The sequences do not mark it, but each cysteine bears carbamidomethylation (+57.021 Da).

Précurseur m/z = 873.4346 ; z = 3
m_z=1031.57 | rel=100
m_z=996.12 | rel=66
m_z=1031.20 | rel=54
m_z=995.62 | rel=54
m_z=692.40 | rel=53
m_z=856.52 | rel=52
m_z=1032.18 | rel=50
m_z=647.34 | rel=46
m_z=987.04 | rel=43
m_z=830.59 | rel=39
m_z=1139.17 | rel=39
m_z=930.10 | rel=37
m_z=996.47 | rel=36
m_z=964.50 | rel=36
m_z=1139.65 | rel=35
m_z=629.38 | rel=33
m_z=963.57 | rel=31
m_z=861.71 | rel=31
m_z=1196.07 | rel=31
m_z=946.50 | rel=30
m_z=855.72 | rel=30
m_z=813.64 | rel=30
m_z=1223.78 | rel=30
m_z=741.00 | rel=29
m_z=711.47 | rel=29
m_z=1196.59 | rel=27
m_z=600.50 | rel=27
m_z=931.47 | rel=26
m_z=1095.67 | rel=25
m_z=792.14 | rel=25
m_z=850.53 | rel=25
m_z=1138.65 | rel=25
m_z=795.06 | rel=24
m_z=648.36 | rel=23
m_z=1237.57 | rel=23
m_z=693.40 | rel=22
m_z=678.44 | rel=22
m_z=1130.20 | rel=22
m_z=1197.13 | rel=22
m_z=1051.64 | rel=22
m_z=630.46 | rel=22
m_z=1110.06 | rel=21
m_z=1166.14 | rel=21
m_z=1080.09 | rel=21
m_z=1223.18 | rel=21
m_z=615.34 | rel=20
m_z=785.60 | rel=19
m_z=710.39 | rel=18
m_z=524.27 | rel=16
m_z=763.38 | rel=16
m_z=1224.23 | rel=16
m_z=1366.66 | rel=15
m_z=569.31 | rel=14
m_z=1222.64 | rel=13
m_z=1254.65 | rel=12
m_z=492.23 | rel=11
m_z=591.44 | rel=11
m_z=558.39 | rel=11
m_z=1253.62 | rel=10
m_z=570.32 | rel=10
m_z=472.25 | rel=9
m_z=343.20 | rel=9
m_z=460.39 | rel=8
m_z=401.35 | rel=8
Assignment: (carb)-EVASQASDEAGDGTTTATVLAQAIIR [tentative]
Peaks accounted for: 343.20 (b3); 401.35 (y3); 472.25 (y4); 558.39 (b5); 600.50 (y5); 629.38 (b6); 995.62 (y20^2+); 1031.20 (y21^2+); 1138.65 (y23^2+); 1166.14 (b24^2+); 1222.64 (b25^2+); 1223.78 (y25^2+)

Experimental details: Organism(s): Acidithiobacillus caldus. Experimental condition: material: planktonic cells. Protein digestion was performed with trypsin. Instrument = LTQ Orbitrap Elite. Fragments were measured at unit resolution, so match them within 0.5 m/z.